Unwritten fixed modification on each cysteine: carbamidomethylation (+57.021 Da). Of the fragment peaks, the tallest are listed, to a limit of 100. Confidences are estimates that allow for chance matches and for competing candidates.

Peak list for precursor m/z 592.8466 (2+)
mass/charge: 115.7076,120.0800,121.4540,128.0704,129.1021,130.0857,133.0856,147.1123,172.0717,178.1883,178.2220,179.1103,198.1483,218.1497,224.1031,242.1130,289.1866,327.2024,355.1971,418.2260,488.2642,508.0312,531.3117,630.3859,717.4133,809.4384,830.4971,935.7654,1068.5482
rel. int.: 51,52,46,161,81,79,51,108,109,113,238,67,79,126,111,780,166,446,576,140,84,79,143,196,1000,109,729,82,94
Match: [Formyl]-VNLLSVLEAAK
ID confidence: 90%
PTMs: formylation on the N-terminus
Theoretical neutral mass: 1183.6812 Da
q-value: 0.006
Neutral mass: 1183.679 Da
Ions assigned: {"y1": 147.1123, "y2": 218.1497, "y3": 289.1866, "y4": 418.2260, "y5": 531.3117, "y6": 630.3859, "y7": 717.4133, "y8": 830.4971, "b1": 128.0704, "b2": 242.1130, "b3": 355.1971, "y1-H2O": 129.1021, "y1-NH3": 130.0857, "b2-H2O": 224.1031, "a3": 327.2024}

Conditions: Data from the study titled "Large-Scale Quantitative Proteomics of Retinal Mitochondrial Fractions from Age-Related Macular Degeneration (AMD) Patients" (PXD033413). Taxon: Homo sapiens. Experimental condition: material: retinal pigment epithelium, organelle-enriched fraction; clinical group: early AMD (Minnesota Grading System stage 2). Proteins were cut into peptides with trypsin. Instrument for these spectra: Orbitrap Fusion Lumos.